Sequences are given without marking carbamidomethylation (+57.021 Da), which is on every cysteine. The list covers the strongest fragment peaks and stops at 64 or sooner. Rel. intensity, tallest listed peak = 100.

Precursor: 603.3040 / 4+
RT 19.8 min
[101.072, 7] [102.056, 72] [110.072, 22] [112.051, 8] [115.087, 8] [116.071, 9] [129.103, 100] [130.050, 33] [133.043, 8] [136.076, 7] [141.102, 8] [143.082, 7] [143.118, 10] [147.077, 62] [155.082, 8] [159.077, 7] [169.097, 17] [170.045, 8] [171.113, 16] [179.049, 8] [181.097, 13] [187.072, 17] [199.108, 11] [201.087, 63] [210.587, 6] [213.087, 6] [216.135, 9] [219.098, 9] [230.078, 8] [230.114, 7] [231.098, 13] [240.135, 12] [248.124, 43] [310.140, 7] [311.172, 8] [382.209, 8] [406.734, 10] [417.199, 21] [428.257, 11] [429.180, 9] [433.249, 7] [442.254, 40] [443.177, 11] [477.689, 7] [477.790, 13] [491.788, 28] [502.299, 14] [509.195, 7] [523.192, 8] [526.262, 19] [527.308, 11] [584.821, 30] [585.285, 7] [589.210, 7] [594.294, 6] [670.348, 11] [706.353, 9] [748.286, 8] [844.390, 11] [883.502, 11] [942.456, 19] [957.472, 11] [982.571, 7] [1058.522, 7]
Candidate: KSASKPAAAAVADNGEGGDKPAPTEA (confidence 0.90)
Mass error: +4.0 ppm | Matched intensity: 41% | Stretches of unproven order: K1-S2, A3-K5, P6-A9, N14-G15, G17-K20, P21-A22, P23-T24, E25-A26
Explained peaks:
[101.072, 7](n/a) [102.056, 72](imm. E) [110.072, 22](n/a) [112.051, 8](n/a) [115.087, 8](n/a) [116.071, 9](n/a) [129.103, 100](n/a) [130.050, 33](n/a) [133.043, 8](n/a) [136.076, 7](n/a) [141.102, 8](n/a) [143.082, 7](n/a) [143.118, 10](n/a) [147.077, 62](n/a) [155.082, 8](n/a) [159.077, 7](n/a) [169.097, 17](n/a) [170.045, 8](n/a) [171.113, 16](n/a) [179.049, 8](n/a) [181.097, 13](n/a) [187.072, 17](n/a) [199.108, 11](b(2)-NH3+) [201.087, 63](y(2)-H2O+) [210.587, 6](n/a) [213.087, 6](n/a) [216.135, 9](b(2)+) [219.098, 9](y(2)+) [230.078, 8](int GGD) [230.114, 7](n/a) [231.098, 13](n/a) [240.135, 12](int PAA) [248.124, 43](n/a) [310.140, 7](n/a) [311.172, 8](int PAAA) [382.209, 8](int PAAAA) [406.734, 10](b(9)++) [417.199, 21](y(4)+) [428.257, 11](n/a) [429.180, 9](n/a) [433.249, 7](b(10)-H2O++) [442.254, 40](b(10)++) [443.177, 11](n/a) [477.689, 7](n/a) [477.790, 13](n/a) [491.788, 28](b(11)++) [502.299, 14](b(5)+) [509.195, 7](n/a) [523.192, 8](n/a) [526.262, 19](n/a) [527.308, 11](b(12)++) [584.821, 30](b(13)++) [585.285, 7](y(6)+) [589.210, 7](n/a) [594.294, 6](n/a) [670.348, 11](b(15)++) [706.353, 9](n/a) [748.286, 8](n/a) [844.390, 11](n/a) [883.502, 11](b(10)+) [942.456, 19](y(10)+) [957.472, 11](n/a) [982.571, 7](b(11)+) [1058.522, 7](n/a)

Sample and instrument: The sample was prepared from Macrostomum lignano. Recorded for this sample: strain: DV1; material: tail tissue; extract: deglycosylated. Digestion of the proteins employed Lys-N. Fragment spectra were generated by HCD and measured on Q Exactive.